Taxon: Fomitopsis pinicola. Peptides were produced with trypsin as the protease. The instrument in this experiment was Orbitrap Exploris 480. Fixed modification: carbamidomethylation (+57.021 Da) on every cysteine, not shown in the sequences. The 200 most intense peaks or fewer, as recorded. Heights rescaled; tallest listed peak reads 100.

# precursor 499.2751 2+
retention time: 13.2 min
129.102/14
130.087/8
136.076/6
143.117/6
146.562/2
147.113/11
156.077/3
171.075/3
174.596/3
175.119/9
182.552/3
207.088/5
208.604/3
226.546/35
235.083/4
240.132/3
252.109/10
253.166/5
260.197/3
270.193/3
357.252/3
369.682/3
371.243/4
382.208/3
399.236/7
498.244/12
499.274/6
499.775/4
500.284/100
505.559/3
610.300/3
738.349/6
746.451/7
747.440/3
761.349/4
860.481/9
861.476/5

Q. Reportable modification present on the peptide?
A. No, none to report.

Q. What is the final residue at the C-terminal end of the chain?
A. Lysine, K.

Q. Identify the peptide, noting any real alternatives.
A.
- HNTITNGLK	0.99

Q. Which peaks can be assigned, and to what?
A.
m/z 147.113: y1
m/z 260.197: y2
m/z 746.451: y7
m/z 860.481: y8
m/z 252.109: b2
m/z 738.349: b7
m/z 369.682: b7++
m/z 129.102: y1-H2O
m/z 130.087: y1-NH3
m/z 235.083: b2-NH3
m/z 499.274: precursor++
m/z 499.775: precursor++ M+1
m/z 861.476: y8 M+1

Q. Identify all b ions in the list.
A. b2 and b7.